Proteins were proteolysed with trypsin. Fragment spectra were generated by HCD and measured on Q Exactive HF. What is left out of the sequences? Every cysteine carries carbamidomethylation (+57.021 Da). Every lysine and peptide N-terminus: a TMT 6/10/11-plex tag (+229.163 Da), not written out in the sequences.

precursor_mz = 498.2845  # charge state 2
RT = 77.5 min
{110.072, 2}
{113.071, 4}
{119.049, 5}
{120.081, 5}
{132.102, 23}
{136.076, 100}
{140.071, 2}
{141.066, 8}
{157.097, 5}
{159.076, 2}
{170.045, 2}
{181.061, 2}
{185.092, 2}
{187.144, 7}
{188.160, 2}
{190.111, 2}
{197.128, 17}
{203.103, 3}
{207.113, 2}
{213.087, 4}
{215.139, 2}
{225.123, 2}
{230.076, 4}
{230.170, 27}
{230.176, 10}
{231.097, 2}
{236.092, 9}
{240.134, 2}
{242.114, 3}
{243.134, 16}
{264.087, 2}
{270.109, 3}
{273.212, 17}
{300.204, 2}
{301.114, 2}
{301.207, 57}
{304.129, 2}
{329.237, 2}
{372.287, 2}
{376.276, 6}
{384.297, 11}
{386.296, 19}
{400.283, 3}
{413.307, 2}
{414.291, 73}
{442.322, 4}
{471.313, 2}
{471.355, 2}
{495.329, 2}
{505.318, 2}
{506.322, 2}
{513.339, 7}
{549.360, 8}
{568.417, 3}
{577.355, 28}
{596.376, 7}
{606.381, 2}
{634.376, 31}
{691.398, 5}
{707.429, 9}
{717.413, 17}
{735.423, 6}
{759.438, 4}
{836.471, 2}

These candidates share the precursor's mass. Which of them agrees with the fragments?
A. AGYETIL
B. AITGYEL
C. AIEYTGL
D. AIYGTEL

D fits best. Matching the b and y ions to the spectrum gives 2 for A, 4 for B, 3 for C and 6 for D.

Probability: 0.99
Marked peaks: 132.10 y1, 301.21 b1, 414.29 b2, 577.36 b3, 634.38 b4, 735.42 b5, 243.13 y2-18, 717.41 b5-18, 273.21 a1, 386.30 a2, 549.36 a3, 606.38 a4, 707.43 a5, 141.07 int GT-18, 159.08 int GT, 203.10 int TE-28, 213.09 int TE-18, 231.10 int TE, 136.08 imm. Y, 230.17 intact tag